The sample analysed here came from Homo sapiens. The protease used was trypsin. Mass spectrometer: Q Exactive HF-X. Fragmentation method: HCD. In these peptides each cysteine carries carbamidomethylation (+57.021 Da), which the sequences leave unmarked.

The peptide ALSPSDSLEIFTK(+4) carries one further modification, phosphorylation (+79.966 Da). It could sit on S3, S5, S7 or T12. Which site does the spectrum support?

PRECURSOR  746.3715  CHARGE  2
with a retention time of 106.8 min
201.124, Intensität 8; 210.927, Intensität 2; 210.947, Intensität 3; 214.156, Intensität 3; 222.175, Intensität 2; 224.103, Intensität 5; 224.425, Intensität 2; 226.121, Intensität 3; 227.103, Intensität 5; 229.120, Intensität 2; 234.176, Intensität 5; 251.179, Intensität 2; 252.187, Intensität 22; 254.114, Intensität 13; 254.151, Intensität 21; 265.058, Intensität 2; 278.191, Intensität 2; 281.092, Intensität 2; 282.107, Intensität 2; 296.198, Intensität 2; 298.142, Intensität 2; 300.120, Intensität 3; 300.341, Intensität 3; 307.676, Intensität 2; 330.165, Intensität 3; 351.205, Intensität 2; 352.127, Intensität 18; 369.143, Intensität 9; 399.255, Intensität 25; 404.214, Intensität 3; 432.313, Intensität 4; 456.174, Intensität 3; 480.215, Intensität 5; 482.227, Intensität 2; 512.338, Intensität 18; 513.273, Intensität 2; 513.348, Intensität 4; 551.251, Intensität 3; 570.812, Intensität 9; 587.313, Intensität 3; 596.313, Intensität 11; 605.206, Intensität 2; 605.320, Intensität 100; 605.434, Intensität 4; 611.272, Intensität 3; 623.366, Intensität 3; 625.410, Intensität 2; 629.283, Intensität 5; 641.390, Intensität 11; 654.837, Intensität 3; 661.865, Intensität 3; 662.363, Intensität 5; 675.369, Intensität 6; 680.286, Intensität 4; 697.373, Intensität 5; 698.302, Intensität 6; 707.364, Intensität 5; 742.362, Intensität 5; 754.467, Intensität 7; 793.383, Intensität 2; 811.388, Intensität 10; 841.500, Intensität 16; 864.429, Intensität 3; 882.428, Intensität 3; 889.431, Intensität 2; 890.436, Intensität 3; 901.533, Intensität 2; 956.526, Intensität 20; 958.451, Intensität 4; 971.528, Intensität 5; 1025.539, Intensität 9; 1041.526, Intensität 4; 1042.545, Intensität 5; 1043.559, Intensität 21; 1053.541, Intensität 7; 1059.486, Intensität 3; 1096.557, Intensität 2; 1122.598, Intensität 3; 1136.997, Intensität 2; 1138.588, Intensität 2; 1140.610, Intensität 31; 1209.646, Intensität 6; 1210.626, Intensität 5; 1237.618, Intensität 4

On the basis of b3 at 352.127, y9 at 1043.559 and y10 at 1140.610, the site that fits is S3, not S5. The observation of y8 at 956.526, y9 at 1043.559 and y10 at 1140.610 is consistent with S3 and inconsistent with S7. Putting the modification on S3 matches y2 at 252.187, y3 at 399.255 and y10 at 1140.610; putting it on T12 does not. With the modification at S3, the peptide reads ALS(ph)PSDSLEIFTK(+4).

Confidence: 99%
Fragment annotation: y11-H3PO4²⁺ at 605.32, y10 at 1140.61, y3 at 399.26, y2 at 252.19, y9 at 1043.56, b3-H3PO4 at 254.15, y8 at 956.53, b3 at 352.13, y4 at 512.34, y7 at 841.50, y10²⁺ at 570.81, y9-H2O at 1025.54, int. SL at 201.12, y6 at 754.47, y11-H3PO4 at 1209.65, int. PSDSLE at 629.28, y2-H2O at 234.18, b9-H3PO4 at 882.43, y10-H2O at 1122.60, y5-H2O at 623.37, y12-H3PO4²⁺ at 661.87, int. SLE at 330.17, int. PSD at 300.12, y9-H2O²⁺ at 513.27, int. PSD-H2O at 282.11, int. S(ph)P at 265.06, int. LS(ph) at 281.09, b4-H3PO4 at 351.21